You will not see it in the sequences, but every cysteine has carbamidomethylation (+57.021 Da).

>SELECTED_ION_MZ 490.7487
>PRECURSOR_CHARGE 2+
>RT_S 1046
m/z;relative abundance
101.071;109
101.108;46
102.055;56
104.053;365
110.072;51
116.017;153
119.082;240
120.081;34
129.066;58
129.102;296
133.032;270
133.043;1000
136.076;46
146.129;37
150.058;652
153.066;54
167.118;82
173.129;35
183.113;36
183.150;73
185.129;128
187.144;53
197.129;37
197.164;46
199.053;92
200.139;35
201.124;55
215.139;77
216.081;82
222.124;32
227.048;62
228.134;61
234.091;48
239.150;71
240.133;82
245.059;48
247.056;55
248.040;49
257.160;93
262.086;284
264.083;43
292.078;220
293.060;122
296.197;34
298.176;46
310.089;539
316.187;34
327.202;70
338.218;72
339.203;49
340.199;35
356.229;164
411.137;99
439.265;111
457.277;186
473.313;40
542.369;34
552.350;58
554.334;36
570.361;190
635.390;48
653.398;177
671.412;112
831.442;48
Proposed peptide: KQVTLTCM
Estimated probability: 99%
Modified residues: only the fixed ones; Chemical formula: C40H73N11O13S2; Mass error: -0.2 ppm; Explained intensity: 69%; Bonds covered: 6 of 7; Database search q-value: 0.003; Peptide ends: one end was not made by the enzyme
Interpreted peaks: 150.058 -> y1, 310.089 -> y2, 411.137 -> y3, 257.160 -> b2, 356.229 -> b3, 457.277 -> b4, 570.361 -> b5, 671.412 -> b6, 831.442 -> b7, 292.078 -> y2-H2O, 239.150 -> b2-H2O, 240.133 -> b2-NH3, 338.218 -> b3-H2O, 339.203 -> b3-NH3, 439.265 -> b4-H2O, 552.350 -> b5-H2O, 653.398 -> b6-H2O, 327.202 -> b6-H2O++, 101.108 -> a1, 542.369 -> a5, 173.129 -> internal-VT-CO, 183.113 -> internal-VT-H2O, 187.144 -> internal-TL-CO, 197.129 -> internal-TL-H2O, 200.139 -> internal-QV-CO, 201.124 -> internal-VT, 215.139 -> internal-TL, 228.134 -> internal-QV, 234.091 -> internal-TC-CO, 262.086 -> internal-TC, 298.176 -> internal-TLT-H2O, 316.187 -> internal-TLT, 101.071 -> Imm-Q, 104.053 -> Imm-M, 133.043 -> Imm-C(cam)

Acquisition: Proteolysis: trypsin. The spectra come from Q Exactive HF, and fragmentation was by HCD.